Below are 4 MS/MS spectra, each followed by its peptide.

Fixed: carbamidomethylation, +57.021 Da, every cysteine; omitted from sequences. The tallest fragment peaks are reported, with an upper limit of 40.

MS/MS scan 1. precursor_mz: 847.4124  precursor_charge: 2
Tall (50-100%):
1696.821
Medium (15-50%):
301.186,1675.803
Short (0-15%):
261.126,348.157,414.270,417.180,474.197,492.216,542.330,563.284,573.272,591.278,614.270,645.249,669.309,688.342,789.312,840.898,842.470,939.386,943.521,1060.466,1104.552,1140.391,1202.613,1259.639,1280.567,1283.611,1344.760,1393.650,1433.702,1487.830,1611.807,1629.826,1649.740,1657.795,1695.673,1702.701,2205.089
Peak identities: y(3) = 301.186 | y(4) = 414.270 | y(5) = 542.330 | y(8) = 842.470 | y(9) = 943.521 | y(11) = 1202.613 | y(12) = 1259.639 | y(14) = 1433.702 | b(2) = 261.126 | b(3) = 348.157 | b(5) = 492.216 | b(6) = 591.278 | b(9) = 939.386 | b(12) = 1280.567 | b(13) = 1393.650 | b(4)-H2O = 417.180 | b(5)-H2O = 474.197 | b(6)-H2O = 573.272 | a(6) = 563.284
First choice: M[Oxidation]LSSGVCTSNVQLPGK
Conf.: 0.99
Protein: Retinol dehydrogenase 11 (Rdh11, Q9QYF1)
Neutral mass: 1692.810 Da

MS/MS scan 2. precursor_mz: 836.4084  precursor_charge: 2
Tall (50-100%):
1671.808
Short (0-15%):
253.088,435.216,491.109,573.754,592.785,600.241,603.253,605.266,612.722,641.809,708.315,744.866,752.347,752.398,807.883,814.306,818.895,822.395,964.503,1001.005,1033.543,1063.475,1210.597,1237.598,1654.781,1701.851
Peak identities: y(5) = 435.216 | y(8) = 708.315 | y(11) = 1033.543 | b(6) = 752.347 | b(8) = 964.503 | b(11) = 1237.598 | precursor = 1671.808
First choice: HVNQCIVISGESGSGK
Conf.: 0.90
Protein: Unconventional myosin-IXb (Myo9b, Q9QY06)
Neutral mass: 1670.802 Da

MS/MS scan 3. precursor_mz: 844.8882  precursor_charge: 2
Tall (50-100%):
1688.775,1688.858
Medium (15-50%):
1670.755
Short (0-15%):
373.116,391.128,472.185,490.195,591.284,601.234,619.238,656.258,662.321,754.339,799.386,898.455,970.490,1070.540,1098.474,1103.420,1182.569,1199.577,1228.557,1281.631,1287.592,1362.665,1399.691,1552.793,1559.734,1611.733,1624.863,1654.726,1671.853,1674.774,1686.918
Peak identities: y(5) = 591.284 | y(6) = 662.321 | y(7) = 799.386 | y(8) = 898.455 | y(10) = 1070.540 | y(11) = 1199.577 | y(13) = 1399.691 | y(14) = 1559.734 | b(3) = 391.128 | b(4) = 490.195 | b(5) = 619.238 | b(10) = 1098.474 | y(11)-NH3 = 1182.569 | y(12)-NH3 = 1281.631 | b(3)-H2O = 373.116 | b(4)-H2O = 472.185 | b(5)-H2O = 601.234 | precursor = 1688.775
First choice: ECTVETAVHASGWNK
Conf.: 0.90
Protein: Bcl-2-like protein 13 (Bcl2l13, P59017)
Neutral mass: 1687.762 Da

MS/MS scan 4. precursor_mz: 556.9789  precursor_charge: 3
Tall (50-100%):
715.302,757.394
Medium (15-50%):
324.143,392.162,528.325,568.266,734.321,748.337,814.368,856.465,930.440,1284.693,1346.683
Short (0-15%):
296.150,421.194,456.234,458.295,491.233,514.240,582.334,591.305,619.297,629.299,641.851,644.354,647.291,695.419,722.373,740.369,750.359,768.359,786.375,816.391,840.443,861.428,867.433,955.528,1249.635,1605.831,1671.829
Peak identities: y(5) = 582.334 | y(6) = 695.419 | b(4) = 456.234 | b(5) = 619.297 | b(6) = 748.337 | b(7) = 861.428 | a(5) = 591.305
First choice: RNGQYELIIQLHGK
Conf.: 0.90
Protein: Inositol polyphosphate 5-phosphatase OCRL (Ocrl, Q6NVF0)
Neutral mass: 1667.915 Da

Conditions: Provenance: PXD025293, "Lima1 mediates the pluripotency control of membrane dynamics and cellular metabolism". Sampled organism(s): Mus musculus. Proteins were proteolysed with trypsin. Note that the instrument was timsTOF Pro. Note that fragments of known charge are reported as if singly charged.